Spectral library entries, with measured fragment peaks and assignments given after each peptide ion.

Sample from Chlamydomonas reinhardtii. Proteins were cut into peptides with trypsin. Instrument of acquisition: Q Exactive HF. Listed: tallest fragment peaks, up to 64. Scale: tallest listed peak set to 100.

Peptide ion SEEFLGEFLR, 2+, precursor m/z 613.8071
120.08	4	imm F
129.10	1	?
136.08	2	?
147.11	2	?
154.05	1	?
173.13	2	?
175.12	5	y_1
181.10	2	?
189.09	10	a_2
198.12	1	?
201.12	2	?
210.13	2	?
215.14	2	?
217.08	12	b_2
226.12	8	?
233.16	2	?
235.11	1	?
243.13	6	?
257.08	1	?
259.17	1	?
260.20	4	?
272.17	4	?
285.01	2	?
294.18	5	?
314.17	5	?
322.18	2	?
339.20	6	?
341.14	2	?
342.17	4	?
346.13	13	b_3
404.23	4	?
417.18	3	?
435.27	5	y_3
451.22	11	?
456.72	4	?
466.19	4	?
485.31	49	?
522.26	13	?
541.90	12	?
542.90	5	?
621.33	66	y_5
632.37	8	?
703.41	23	?
718.35	13	?
734.42	56	y_6
774.45	30	?
815.37	12	?
831.43	19	?
881.48	53	y_7
992.53	13	?
1010.53	100	y_8
How sure: 0.99